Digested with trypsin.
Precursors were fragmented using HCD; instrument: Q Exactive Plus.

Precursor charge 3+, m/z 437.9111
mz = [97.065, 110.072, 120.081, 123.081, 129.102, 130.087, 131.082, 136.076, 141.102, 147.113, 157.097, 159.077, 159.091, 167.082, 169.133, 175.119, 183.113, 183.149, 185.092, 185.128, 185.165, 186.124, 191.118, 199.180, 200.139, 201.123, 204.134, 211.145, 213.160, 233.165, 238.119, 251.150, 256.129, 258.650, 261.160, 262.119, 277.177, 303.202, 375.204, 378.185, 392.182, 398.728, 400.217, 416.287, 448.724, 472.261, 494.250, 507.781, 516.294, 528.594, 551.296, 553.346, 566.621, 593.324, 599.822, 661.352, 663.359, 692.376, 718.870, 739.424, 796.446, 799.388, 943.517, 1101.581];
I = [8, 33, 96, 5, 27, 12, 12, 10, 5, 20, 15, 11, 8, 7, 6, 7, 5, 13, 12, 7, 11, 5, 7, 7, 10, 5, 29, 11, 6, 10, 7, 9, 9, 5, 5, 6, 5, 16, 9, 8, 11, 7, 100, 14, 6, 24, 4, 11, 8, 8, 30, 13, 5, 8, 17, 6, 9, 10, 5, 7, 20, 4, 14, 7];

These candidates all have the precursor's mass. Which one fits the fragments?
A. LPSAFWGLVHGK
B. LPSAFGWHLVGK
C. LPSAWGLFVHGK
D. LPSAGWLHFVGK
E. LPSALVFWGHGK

It is B, LPSAFGWHLVGK. The b and y ions that match come to 13 for A, 17 for B, 9 for C, 10 for D and 9 for E.

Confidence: 0.99
Ions assigned: y11 3+ at 400.217, imm(F) at 120.081, imm(H) at 110.072, y10 2+ at 551.296, y2 at 204.134, y1-H2O at 129.102, y8 2+ at 472.261, y7 at 796.446, y1 at 147.113, y11 2+ at 599.822, y3 at 303.202, int. VG at 157.097, y4 at 416.287, y8 at 943.517, a2 at 183.149, y5 at 553.346, int. PS at 185.092, y1-NH3 at 130.087, int. SA-CO at 131.082, y9 2+ at 507.781, int. LV-CO at 185.165, int. SA at 159.077, b2 at 211.145, int. PSA at 256.129, int. HL at 251.150, imm(W) at 159.091, int. PSA-H2O at 238.119, y7 2+ at 398.728, y10 at 1101.581, int. PS-H2O at 167.082, y6 at 739.424, int. LV at 213.160, b8 2+ at 448.724, y5 2+ at 277.177, y2-H2O at 186.124, int. GWHL at 494.250